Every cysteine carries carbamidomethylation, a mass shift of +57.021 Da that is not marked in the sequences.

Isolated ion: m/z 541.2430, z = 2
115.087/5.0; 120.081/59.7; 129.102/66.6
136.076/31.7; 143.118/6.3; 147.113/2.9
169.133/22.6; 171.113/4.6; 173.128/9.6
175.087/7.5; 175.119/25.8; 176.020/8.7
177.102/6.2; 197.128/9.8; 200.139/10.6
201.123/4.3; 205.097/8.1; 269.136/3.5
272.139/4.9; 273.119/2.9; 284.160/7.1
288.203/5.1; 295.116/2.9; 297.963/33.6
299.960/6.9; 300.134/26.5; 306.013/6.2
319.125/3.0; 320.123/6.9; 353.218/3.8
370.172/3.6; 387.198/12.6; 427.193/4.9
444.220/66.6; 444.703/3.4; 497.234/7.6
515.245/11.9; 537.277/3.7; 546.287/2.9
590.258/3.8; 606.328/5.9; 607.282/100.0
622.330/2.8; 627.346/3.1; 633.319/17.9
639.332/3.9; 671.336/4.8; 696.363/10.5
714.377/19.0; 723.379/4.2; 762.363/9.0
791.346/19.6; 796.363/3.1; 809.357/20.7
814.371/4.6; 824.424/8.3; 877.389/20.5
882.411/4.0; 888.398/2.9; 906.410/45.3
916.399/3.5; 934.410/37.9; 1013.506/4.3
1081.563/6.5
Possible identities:
* FGDESEQ[Deamidated]LR (98%)
Molecular formula: C45H68N12O19; Calculated mass: 1080.4724 Da; Mass error: -0.9 ppm; Matched intensity: 23%; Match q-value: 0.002; Observed mass: 1080.471 Da; Residues the ladder does not order: E6-Q7
Assigned peaks: imm F = 120.081, y1 = 175.119, a2 = 177.102, b2 = 205.097, y2 = 288.203, b3 = 320.123, y4 = 546.287, y5 = 633.319, y6 = 762.363, y7 = 877.389, y8-H2O = 916.399, y8 = 934.410

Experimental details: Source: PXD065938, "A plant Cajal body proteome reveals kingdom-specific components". This sample is of Nicotiana benthamiana origin. Digestion: trypsin. These are deconvoluted peaks, so an ion of higher charge, the precursor included, can appear at its 1+ m/z.